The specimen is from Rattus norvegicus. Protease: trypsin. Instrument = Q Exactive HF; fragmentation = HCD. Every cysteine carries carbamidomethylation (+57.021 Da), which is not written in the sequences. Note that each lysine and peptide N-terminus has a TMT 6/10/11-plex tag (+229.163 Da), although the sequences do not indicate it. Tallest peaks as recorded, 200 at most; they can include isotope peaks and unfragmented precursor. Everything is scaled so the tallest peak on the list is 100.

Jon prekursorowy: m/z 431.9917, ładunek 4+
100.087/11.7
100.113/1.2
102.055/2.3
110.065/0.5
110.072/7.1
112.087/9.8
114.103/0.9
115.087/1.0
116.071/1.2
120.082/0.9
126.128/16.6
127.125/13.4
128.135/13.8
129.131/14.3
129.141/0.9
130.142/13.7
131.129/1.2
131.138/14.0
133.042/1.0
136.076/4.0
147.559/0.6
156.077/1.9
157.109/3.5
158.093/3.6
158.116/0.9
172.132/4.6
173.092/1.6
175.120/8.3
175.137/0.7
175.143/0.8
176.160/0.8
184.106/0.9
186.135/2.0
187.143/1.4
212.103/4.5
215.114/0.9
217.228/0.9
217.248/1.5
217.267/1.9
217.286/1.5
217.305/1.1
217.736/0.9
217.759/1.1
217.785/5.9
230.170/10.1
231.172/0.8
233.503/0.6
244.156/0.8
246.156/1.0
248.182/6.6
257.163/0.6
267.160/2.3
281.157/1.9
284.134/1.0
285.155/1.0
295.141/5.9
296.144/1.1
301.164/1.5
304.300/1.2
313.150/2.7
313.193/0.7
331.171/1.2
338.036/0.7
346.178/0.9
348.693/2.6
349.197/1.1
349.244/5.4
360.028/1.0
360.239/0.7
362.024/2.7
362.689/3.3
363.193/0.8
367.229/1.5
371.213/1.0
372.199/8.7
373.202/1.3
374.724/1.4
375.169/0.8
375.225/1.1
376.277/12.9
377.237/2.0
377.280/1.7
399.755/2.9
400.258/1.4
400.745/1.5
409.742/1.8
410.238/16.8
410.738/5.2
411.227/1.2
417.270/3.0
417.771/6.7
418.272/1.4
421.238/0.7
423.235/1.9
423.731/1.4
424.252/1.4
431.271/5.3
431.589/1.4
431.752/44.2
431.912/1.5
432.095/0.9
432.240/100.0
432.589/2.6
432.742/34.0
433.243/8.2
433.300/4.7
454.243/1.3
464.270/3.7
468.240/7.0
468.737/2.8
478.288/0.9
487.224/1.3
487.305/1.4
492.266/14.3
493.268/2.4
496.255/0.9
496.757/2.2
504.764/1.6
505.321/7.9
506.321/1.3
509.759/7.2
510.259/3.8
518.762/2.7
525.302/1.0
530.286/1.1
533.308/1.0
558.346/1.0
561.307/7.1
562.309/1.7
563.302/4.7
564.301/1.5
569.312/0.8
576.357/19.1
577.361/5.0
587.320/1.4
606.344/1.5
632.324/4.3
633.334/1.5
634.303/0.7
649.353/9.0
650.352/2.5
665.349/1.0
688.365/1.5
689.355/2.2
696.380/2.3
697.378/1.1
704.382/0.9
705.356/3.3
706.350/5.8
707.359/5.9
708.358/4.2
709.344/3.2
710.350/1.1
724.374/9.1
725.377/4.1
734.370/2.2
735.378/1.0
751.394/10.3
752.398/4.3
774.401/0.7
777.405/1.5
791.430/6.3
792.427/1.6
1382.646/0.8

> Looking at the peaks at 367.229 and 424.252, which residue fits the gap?
Gap 57.023: glycine (G), residue mass 57.021.

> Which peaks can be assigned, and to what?
576.357 → y3
126.128 → reporter
129.131 → reporter
131.138 → reporter
128.135 → reporter
130.142 → reporter
127.125 → reporter
376.277 → y1
230.170 → intact tag
724.374 → b4
505.321 → y2
509.759 → b7-H2O^2+
561.307 → b3
110.072 → immonium H
468.240 → b6^2+
295.141 → internal-PNT-H2O
577.361 → y3 M+1
725.377 → b4 M+1
136.076 → immonium Y
510.259 → b7-H2O^2+ M+1
362.689 → b4^2+
468.737 → b6^2+ M+1
518.762 → b7^2+
313.150 → internal-PNT
102.055 → immonium E
696.380 → a4
281.157 → b3^2+
562.309 → b3 M+1
377.280 → y1 M+1
367.229 → b1
424.252 → b2
487.305 → y2-H2O
506.321 → y2 M+1
296.144 → internal-PNT-H2O M+1
697.378 → a4 M+1
558.346 → y3-H2O
533.308 → a3
346.178 → b7^3+
129.141 → reporter
375.169 → internal-YPN
244.156 → y2-H2O^2+
363.193 → b4^2+ M+1
231.172 → intact tag M+1

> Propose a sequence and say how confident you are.
HGHYPNTIAEK
Estimated probability: 90%
Next best: none close

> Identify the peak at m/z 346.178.
The ion b7^3+ gives the peak at m/z 346.178; it corresponds to the first 7 residues (HGHYPNT), charge 3+.